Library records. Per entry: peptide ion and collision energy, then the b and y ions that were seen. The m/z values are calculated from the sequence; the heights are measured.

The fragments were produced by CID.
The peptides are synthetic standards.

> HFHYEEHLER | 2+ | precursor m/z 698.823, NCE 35
peak 285.135 38 = b_2
peak 304.162 2 = y_2
peak 417.246 4 = y_3
peak 422.194 4 = b_3
peak 488.230 2 = y_7^2+
peak 547.246 2 = b_8^2+
peak 554.305 16 = y_4
peak 556.760 31 = y_8^2+
peak 585.257 6 = b_4
peak 611.767 3 = b_9^2+
peak 630.294 45 = y_9^2+
peak 683.347 17 = y_5
peak 714.299 5 = b_5
peak 812.390 15 = y_6
peak 843.342 8 = b_6
peak 975.453 48 = y_7
peak 980.401 4 = b_7
peak 1093.485 3 = b_8
peak 1112.512 100 = y_8
peak 1222.528 8 = b_9
peak 1259.580 5 = y_9

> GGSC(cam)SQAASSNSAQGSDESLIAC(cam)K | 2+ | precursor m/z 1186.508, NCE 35
peak 378.181 36 = y_3
peak 449.145 2 = b_5
peak 491.265 25 = y_4
peak 577.203 4 = b_6
peak 604.349 10 = y_5
peak 648.241 10 = b_7
peak 683.319 8 = y_13^2+
peak 691.381 26 = y_6
peak 719.278 17 = b_8
peak 783.857 2 = y_15^2+
peak 806.310 11 = b_9
peak 820.423 26 = y_7
peak 893.342 7 = b_10
peak 898.410 2 = y_18^2+
peak 935.450 22 = y_8
peak 962.439 2 = y_19^2+
peak 1005.955 15 = y_20^2+
peak 1007.385 16 = b_11
peak 1022.482 18 = y_9
peak 1079.504 100 = y_10
peak 1085.971 4 = y_21^2+
peak 1094.417 11 = b_12
peak 1129.487 9 = y_22^2+
peak 1157.997 3 = y_23^2+
peak 1165.454 12 = b_13
peak 1207.562 21 = y_11
peak 1278.599 37 = y_12
peak 1293.512 30 = b_14
peak 1350.534 5 = b_15
peak 1365.631 39 = y_13
peak 1437.566 4 = b_16
peak 1479.674 29 = y_14
peak 1552.593 17 = b_17
peak 1566.706 45 = y_15
peak 1653.738 81 = y_16
peak 1681.635 7 = b_18
peak 1724.776 35 = y_17
peak 1768.667 4 = b_19
peak 1795.813 29 = y_18
peak 1881.752 9 = b_20
peak 1923.871 2 = y_19
peak 1994.836 25 = b_21

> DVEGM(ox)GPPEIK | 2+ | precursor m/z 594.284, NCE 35
peak 215.103 22 = b_2
peak 260.197 18 = y_2
peak 344.145 15 = b_3
peak 389.239 4 = y_3
peak 394.205 4 = y_7^2+
peak 401.167 8 = b_4
peak 486.292 20 = y_4
peak 487.237 64 = y_9^2+
peak 536.771 7 = y_10^2+
peak 548.202 35 = b_5
peak 583.345 55 = y_5
peak 605.224 12 = b_6
peak 640.366 100 = y_6
peak 702.276 3 = b_7
peak 787.402 18 = y_7
peak 799.329 3 = b_8
peak 844.423 89 = y_8
peak 928.372 25 = b_9
peak 973.466 50 = y_9
peak 1041.456 35 = b_10

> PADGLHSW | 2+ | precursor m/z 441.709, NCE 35
peak 169.097 35 = b_2
peak 205.097 49 = y_1
peak 284.124 26 = b_3
peak 292.129 83 = y_2
peak 296.148 30 = b_6^2+
peak 339.664 62 = b_7^2+
peak 341.146 8 = b_4
peak 357.664 4 = y_6^2+
peak 393.182 3 = y_7^2+
peak 429.188 38 = y_3
peak 454.230 7 = b_5
peak 542.272 11 = y_4
peak 591.289 79 = b_6
peak 599.294 26 = y_5
peak 678.321 30 = b_7
peak 714.321 100 = y_6
peak 785.358 42 = y_7

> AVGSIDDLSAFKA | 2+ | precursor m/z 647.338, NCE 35
peak 218.150 24 = y_2
peak 228.134 4 = b_3
peak 315.166 11 = b_4
peak 318.689 2 = y_6^2+
peak 365.218 18 = y_3
peak 376.203 2 = y_7^2+
peak 428.250 15 = b_5
peak 433.716 4 = y_8^2+
peak 436.255 21 = y_4
peak 490.258 6 = y_9^2+
peak 523.287 37 = y_5
peak 533.774 10 = y_10^2+
peak 543.277 13 = b_6
peak 562.285 47 = y_11^2+
peak 602.814 30 = b_12^2+
peak 611.819 26 = y_12^2+
peak 636.372 31 = y_6
peak 658.304 10 = b_7
peak 751.398 27 = y_7
peak 771.388 25 = b_8
peak 858.420 15 = b_9
peak 866.425 82 = y_8
peak 929.457 20 = b_10
peak 979.509 37 = y_9
peak 1066.542 12 = y_10
peak 1076.526 88 = b_11
peak 1123.563 100 = y_11

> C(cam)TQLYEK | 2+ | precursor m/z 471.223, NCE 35
peak 147.113 25 = y_1
peak 262.086 30 = b_2
peak 276.155 35 = y_2
peak 340.684 5 = y_5^2+
peak 390.144 25 = b_3
peak 391.208 15 = y_6^2+
peak 439.219 90 = y_3
peak 503.228 20 = b_4
peak 552.303 85 = y_4
peak 666.292 20 = b_5
peak 680.361 100 = y_5
peak 781.409 15 = y_6
peak 795.334 30 = b_6

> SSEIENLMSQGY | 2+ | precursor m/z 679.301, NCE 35
peak 239.103 12 = y_2
peak 304.114 8 = b_3
peak 367.161 9 = y_3
peak 417.198 18 = b_4
peak 454.193 80 = y_4
peak 546.241 41 = b_5
peak 585.234 100 = y_5
peak 660.284 34 = b_6
peak 698.318 40 = y_6
peak 773.368 63 = b_7
peak 812.361 46 = y_7
peak 904.408 77 = b_8
peak 941.403 27 = y_8
peak 991.440 7 = b_9
peak 1054.487 4 = y_9
peak 1119.499 15 = b_10
peak 1176.520 7 = b_11

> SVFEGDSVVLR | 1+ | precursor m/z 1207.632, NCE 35
peak 387.271 2 = y_3
peak 486.340 2 = y_4
peak 520.240 1 = b_5
peak 573.372 100 = y_5
peak 635.267 1 = b_6
peak 688.399 3 = y_6
peak 722.299 2 = b_7
peak 745.420 32 = y_7
peak 821.368 2 = b_8
peak 874.463 3 = y_8
peak 1021.531 3 = y_9
peak 1120.600 1 = y_10

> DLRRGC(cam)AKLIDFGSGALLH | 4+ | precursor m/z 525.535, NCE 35
peak 156.077 31 = y_1
peak 227.145 4 = y_4^2+
peak 229.118 6 = b_2
peak 253.462 1 = b_6^3+
peak 255.655 3 = y_5^2+
peak 269.161 17 = y_2
peak 299.675 12 = b_5^2+
peak 319.840 4 = b_8^3+
peak 327.682 3 = y_7^2+
peak 357.534 6 = b_9^3+
peak 379.690 3 = b_6^2+
peak 382.245 17 = y_3
peak 385.219 1 = b_3
peak 395.229 22 = b_10^3+
peak 401.216 15 = y_8^2+
peak 415.208 6 = b_7^2+
peak 447.922 8 = y_13^3+
peak 453.282 28 = y_4
peak 458.730 10 = y_9^2+
peak 479.256 18 = b_8^2+
peak 482.594 90 = b_12^3+
peak 501.601 22 = b_13^3+
peak 510.303 69 = y_5
peak 515.272 3 = y_10^2+
peak 530.612 21 = b_14^3+
peak 535.798 19 = b_9^2+
peak 541.320 4 = b_4
peak 549.619 8 = b_15^3+
peak 571.814 6 = y_11^2+
peak 572.307 7 = y_16^3+
peak 573.298 12 = b_16^3+
peak 592.340 49 = b_10^2+
peak 597.336 65 = y_6
peak 598.342 24 = b_5
peak 610.993 54 = b_17^3+
peak 624.340 7 = y_17^3+
peak 635.861 6 = y_12^2+
peak 648.688 32 = b_18^3+
peak 649.854 78 = b_11^2+
peak 654.357 100 = y_7
peak 662.035 3 = y_18^3+
peak 671.380 4 = y_13^2+
peak 723.388 42 = b_12^2+
peak 751.395 3 = y_14^2+
peak 751.898 22 = b_13^2+
peak 758.373 3 = b_6
peak 779.906 3 = y_15^2+
peak 795.414 4 = b_14^2+
peak 801.425 42 = y_8
peak 823.925 3 = b_15^2+
peak 859.444 46 = b_16^2+
peak 916.452 100 = y_9

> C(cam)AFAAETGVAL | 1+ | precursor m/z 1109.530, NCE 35
peak 379.143 2 = b_3
peak 450.181 2 = b_4
peak 521.218 3 = b_5
peak 589.319 2 = y_6
peak 650.260 6 = b_6
peak 660.356 3 = y_7
peak 731.393 2 = y_8
peak 751.308 10 = b_7
peak 808.329 14 = b_8
peak 878.462 3 = y_9
peak 907.398 100 = b_9
peak 978.435 69 = b_10

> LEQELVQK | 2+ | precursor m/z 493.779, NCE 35
peak 147.113 2 = y_1
peak 243.134 32 = b_2
peak 244.166 2 = y_4^2+
peak 275.171 8 = y_2
peak 371.193 8 = b_3
peak 372.716 15 = y_6^2+
peak 374.240 12 = y_3
peak 437.237 5 = y_7^2+
peak 487.324 8 = y_4
peak 613.319 7 = b_5
peak 616.366 21 = y_5
peak 712.388 12 = b_6
peak 744.425 100 = y_6
peak 840.446 10 = b_7
peak 873.468 6 = y_7